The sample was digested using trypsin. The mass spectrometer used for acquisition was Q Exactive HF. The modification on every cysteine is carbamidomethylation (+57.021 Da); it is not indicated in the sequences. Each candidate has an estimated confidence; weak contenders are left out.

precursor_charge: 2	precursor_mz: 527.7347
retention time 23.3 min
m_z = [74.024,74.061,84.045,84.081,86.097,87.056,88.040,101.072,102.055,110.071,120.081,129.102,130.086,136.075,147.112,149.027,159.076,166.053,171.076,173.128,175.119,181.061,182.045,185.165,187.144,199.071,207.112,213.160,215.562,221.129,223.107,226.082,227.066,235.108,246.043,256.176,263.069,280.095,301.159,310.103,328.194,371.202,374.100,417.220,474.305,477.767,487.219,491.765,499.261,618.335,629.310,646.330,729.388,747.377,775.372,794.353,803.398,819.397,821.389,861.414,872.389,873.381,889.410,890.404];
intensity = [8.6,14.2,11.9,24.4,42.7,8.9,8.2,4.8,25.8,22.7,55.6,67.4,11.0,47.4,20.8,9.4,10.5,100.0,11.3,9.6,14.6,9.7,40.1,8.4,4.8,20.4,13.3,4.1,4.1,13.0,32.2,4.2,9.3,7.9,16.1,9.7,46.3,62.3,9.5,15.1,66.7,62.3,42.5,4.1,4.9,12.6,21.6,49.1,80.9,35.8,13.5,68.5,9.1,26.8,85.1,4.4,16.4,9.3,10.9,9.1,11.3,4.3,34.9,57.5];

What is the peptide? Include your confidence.
RVDQFENM(+15.99)
Conf.: 99%

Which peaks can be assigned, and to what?
84.045 [imm. E-H2O] | 87.056 [imm. N] | 88.040 [imm. D] | 101.072 [imm. Q] | 102.055 [imm. E] | 120.081 [imm. F] | 166.053 [y1] | 256.176 [b2] | 263.069 [y2-NH3] | 280.095 [y2] | 371.202 [b3] | 499.261 [b4] | 618.335 [a5] | 646.330 [b5] | 747.377 [a6] | 775.372 [b6] | 861.414 [a7] | 872.389 [b7-NH3] | 889.410 [b7]